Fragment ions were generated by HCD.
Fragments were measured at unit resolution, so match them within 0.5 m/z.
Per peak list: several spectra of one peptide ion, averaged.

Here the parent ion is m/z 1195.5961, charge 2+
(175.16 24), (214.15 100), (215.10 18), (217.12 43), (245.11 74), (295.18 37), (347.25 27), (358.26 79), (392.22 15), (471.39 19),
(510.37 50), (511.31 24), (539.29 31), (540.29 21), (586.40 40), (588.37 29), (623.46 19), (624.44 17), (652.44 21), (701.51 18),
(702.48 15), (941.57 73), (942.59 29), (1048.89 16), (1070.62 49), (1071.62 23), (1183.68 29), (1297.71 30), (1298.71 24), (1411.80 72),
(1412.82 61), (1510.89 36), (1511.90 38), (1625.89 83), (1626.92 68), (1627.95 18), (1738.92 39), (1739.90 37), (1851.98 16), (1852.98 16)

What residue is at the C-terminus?
R, that is, arginine.

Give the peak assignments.
  175.16 y1
  347.25 y3
  510.37 y4
  623.46 y5
  941.57 y8
  1070.62 y9
  1183.68 y10
  1297.71 y11
  1411.80 y12
  1510.89 y13
  1625.89 y14
  1738.92 y15
  1851.98 y16
  1048.89 y18^2+
  295.18 b2
  392.22 b3
  539.29 b4
  652.44 b5
  942.59 y8 13C
  1071.62 y9 13C
  1298.71 y11 13C
  1412.82 y12 13C
  1511.90 y13 13C
  1626.92 y14 13C
  1739.90 y15 13C
  1852.98 y16 13C

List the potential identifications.
1. FM[Oxidation]PFLIDVNNLEGNFIYATR, 99%